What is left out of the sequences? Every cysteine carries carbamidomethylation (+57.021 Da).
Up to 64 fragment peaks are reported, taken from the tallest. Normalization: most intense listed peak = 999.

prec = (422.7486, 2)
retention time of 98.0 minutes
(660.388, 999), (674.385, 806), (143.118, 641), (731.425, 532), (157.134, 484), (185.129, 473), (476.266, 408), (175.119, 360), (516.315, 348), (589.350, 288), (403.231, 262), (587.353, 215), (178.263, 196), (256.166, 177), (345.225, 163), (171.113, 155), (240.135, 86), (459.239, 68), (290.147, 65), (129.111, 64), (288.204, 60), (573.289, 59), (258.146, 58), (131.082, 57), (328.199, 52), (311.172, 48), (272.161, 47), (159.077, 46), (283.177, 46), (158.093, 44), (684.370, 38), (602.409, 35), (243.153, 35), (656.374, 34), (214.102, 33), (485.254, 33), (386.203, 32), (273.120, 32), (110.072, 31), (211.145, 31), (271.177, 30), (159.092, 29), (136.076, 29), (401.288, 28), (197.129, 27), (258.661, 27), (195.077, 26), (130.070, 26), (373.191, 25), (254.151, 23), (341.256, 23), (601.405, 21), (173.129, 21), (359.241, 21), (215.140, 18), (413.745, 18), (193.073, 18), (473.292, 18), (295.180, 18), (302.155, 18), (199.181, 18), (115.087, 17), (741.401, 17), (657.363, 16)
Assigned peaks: y1 +R (175.119) | y2 +D (290.147) | y3 +L (403.231) | y4 +L (516.315) | y4^2 (258.661) | y5 +A (587.353) | y6 +S (674.385) | b2 +GL (171.113) | b3 +S (258.146) | y1-NH3 (158.093) | y2-NH3 (273.120) | y3-NH3 (386.203) | y6-H2O (656.374) | y6-NH3 (657.363) | b3-H2O (240.135) | b4-H2O (311.172) | a2 (143.118) | prec-H2O^2 (413.745) | internal LSA-H2O (254.151) | internal LSA (272.161)
Sequences that fit:
  GLSALLDR, 99%
Chemical formula: C36H65N11O12 | Calculated mass: 843.4814 Da | Cleavages seen: 6 of 7 | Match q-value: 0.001 | Taxon: Rhizobium etli | Stretches of unproven order: G1-L2

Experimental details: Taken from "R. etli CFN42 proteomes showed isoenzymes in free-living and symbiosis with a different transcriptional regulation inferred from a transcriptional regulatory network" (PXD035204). organism=Rhizobium etli CFN 42. The sample: strain: CFN42; material: free-living cells; setting: free-living culture; time: 6 h growth; medium: minimal medium with ammonium chloride and succinate. Cleaved with trypsin. Peptides were fragmented with HCD and the spectra were recorded on LTQ.